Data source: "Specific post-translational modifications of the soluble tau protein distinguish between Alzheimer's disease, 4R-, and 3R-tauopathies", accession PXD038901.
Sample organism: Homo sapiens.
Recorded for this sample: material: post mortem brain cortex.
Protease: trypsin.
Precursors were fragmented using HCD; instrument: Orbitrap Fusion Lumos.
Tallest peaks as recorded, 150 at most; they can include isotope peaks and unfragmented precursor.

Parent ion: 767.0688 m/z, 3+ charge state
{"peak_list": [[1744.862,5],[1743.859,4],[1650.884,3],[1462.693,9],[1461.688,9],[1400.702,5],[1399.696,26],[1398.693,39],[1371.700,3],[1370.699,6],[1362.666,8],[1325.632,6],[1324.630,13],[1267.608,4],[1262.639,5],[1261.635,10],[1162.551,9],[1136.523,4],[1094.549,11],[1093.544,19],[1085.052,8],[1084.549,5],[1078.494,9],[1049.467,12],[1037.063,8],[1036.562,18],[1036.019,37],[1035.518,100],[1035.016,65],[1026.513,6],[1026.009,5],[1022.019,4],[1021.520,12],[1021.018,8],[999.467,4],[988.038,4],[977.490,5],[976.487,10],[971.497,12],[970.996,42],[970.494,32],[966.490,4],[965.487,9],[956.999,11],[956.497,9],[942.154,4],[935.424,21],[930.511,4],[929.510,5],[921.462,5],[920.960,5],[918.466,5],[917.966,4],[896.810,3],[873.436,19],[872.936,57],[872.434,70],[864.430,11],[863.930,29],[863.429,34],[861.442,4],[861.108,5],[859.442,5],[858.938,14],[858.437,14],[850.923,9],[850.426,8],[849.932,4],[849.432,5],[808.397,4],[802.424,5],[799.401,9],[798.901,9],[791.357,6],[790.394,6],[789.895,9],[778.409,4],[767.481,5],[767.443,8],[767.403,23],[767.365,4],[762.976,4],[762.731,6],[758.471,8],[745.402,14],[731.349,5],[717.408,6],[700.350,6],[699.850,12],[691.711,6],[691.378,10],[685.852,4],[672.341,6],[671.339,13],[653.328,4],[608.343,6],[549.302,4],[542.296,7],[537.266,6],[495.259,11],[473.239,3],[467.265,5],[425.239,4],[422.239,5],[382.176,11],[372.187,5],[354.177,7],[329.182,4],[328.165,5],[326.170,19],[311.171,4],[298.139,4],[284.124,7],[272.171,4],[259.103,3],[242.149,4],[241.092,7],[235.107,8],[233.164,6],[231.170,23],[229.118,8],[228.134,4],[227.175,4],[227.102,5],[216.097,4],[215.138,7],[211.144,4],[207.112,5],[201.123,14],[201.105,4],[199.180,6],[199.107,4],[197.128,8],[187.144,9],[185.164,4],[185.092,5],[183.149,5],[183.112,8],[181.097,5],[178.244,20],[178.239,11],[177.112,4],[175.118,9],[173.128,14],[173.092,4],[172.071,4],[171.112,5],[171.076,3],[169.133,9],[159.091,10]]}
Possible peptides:
- YAFLLHGYQPAHPTFPVEVL (prob. 99%)
Chemical formula: C113H159N25O27 | Share of listed intensity explained: 57% | Cleavages seen: 16 of 19 | Source protein: Laminin subunit alpha-5 (LAMA5, O15230) | Protein positions: 1299-1318 | Neutral mass: 2298.185 Da | Residues whose order the peaks leave open: Y1-A2, P10-A11, P13-T14
Peak annotations: 207.112 is a2+, 231.170 is y2+, 235.107 is b2+, 326.170 is internal PVE, 354.177 is a3+, 382.176 is b3+, 425.239 is internal PVEV, 467.265 is a4+, 473.239 is internal FPVE, 495.259 is b4+, 542.296 is internal PTFPV, 608.343 is b5+, 671.339 is internal PTFPVE, 672.341 is internal PTFPVE isotope, 699.850 is b12++, 700.350 is b12++ isotope, 717.408 is a6+, 745.402 is b6+, 789.895 is b14-H2O++, 790.394 is b14-H2O++ isotope, 798.901 is b14++, 799.401 is b14++ isotope, 802.424 is b7+, 863.429 is b15-H2O++, 863.930 is b15-H2O++ isotope, 864.430 is b15-H2O++ 2nd isotope, 872.434 is b15++, 872.936 is b15++ isotope, 873.436 is b15++ 2nd isotope, 920.960 is b16++, 921.462 is b16++ isotope, 965.487 is b8+, 966.490 is b8+ isotope, 970.494 is b17++, 970.996 is b17++ isotope, 971.497 is b17++ 2nd isotope, 1026.009 is b18-H2O++, 1026.513 is b18-H2O++ isotope, 1035.016 is b18++, 1035.518 is b18++ isotope, 1036.019 is b18++ 2nd isotope, 1084.549 is b19++, 1085.052 is b19++ isotope, 1093.544 is b9+, 1094.549 is b9+ isotope, 1261.635 is b11+, 1262.639 is b11+ isotope, 1370.699 is a12+, 1371.700 is a12+ isotope, 1398.693 is b12+, 1399.696 is b12+ isotope, 1400.702 is b12+ 2nd isotope, 1743.859 is b15+, 1744.862 is b15+ isotope